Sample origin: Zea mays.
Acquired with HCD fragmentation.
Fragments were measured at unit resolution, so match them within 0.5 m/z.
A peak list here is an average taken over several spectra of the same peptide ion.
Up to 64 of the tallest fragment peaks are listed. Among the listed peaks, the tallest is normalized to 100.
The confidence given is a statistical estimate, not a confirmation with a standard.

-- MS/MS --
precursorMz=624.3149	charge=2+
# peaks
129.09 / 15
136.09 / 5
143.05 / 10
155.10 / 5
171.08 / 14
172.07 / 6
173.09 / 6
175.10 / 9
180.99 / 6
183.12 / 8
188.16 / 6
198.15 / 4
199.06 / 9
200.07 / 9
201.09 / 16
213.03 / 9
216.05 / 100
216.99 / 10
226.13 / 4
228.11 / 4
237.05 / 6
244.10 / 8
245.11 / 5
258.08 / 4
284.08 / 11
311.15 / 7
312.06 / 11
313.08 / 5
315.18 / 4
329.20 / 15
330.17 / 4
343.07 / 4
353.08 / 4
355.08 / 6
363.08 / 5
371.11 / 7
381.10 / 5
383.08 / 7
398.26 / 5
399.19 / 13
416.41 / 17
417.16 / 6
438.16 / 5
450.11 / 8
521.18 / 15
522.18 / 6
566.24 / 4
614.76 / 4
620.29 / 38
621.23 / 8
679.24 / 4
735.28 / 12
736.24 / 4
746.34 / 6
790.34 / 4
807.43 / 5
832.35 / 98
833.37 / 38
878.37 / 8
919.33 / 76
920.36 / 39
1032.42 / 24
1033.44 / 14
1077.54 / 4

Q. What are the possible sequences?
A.
* TNISPDVASSTR, probability 99%

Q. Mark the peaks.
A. 175.10 is y1 | 188.16 is a2 | 198.15 is b2-H2O | 199.06 is b2-NH3 | 216.05 is b2 | 258.08 is y2-H2O | 311.15 is b3-H2O | 312.06 is b3-NH3 | 329.20 is b3 | 363.08 is y3 | 398.26 is b4-H2O | 399.19 is b4-NH3 | 450.11 is y4 | 521.18 is y5 | 522.18 is y5 isotope | 620.29 is y6 | 621.23 is y6 isotope | 735.28 is y7 | 736.24 is y7 isotope | 832.35 is y8 | 833.37 is y8 isotope | 919.33 is y9 | 920.36 is y9 isotope | 1032.42 is y10 | 1033.44 is y10 isotope

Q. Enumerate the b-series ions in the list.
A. b2 and b3.